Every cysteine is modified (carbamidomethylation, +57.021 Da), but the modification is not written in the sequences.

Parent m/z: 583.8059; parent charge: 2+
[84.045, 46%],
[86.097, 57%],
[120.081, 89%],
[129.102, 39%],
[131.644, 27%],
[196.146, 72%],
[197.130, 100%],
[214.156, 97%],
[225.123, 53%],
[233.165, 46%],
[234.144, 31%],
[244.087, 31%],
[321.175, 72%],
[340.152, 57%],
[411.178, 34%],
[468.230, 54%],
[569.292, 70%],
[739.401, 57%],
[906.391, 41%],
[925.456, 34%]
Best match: QLDAGLTFSSK (0.99)
Modified residues: none
Chemical formula: C51H83N13O18
Monoisotopic mass: 1165.5979 Da
Share of listed intensity explained: 63%
Source protein: UPF0324 membrane protein SP_0034 (SP_0034, Q97TA9)
Location: 53-63
Protein's organism: Streptococcus pneumoniae
Observed mass: 1165.597 Da
Residues whose order the peaks leave open: Q1-L2, D3-A4, G5-L6, T7-F8, S10-K11
Peak annotations:
84.045 → imm(Q-17)
86.097 → imm(L/I)
120.081 → imm(F)
129.102 → y1-18
214.156 → a2
225.123 → b2-17
234.144 → y2
321.175 → y3
340.152 → b3-17
569.292 → y5
739.401 → y7
925.456 → y9

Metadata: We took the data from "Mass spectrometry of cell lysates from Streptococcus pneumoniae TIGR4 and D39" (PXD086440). Species listed for the study: Streptococcus pneumoniae TIGR4 and Streptococcus pneumoniae D39. Proteolytic enzyme: trypsin. The data come from Q Exactive HF.